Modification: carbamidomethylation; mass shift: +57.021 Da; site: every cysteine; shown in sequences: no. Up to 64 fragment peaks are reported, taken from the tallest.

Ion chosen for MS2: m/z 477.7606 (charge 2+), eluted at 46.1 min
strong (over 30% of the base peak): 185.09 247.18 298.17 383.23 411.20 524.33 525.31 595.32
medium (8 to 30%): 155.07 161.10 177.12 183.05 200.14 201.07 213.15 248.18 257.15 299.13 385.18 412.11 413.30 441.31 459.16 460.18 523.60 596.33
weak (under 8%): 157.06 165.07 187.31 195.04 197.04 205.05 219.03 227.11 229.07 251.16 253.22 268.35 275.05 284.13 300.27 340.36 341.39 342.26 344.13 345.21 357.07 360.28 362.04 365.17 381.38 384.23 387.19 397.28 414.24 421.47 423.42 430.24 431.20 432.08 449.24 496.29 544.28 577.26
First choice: [Gln->pyro-Glu]-QADILAIVE
Assignment confidence: 99%
Mods: cyclisation to pyroglutamate on the N-terminus | Theoretical neutral mass: 953.5070 Da | Share of listed intensity explained: 50% | Cleavages seen: 6 of 8 | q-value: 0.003 | Observed mass: 953.507 Da
Fragment matches: 155.07 a2; 165.07 b2-H2O; 183.05 b2; 247.18 y2; 298.17 b3; 342.26 y3-H2O; 360.28 y3; 411.20 b4; 412.11 b4 isotope; 431.20 y4; 524.33 b5; 525.31 b5 isotope; 544.28 y5; 595.32 b6; 596.33 b6 isotope

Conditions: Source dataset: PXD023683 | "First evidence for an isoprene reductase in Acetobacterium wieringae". Sample details: organism: enrichment culture (Acetobacterium wieringae and Comamonas sp.); material: cells; medium: H2/bicarbonate minimal medium; treatment: isoprene; time: 10 days. Digested with trypsin. Precursors were fragmented using HCD; instrument: Orbitrap Fusion Lumos. Fragment tolerance: 0.5 m/z.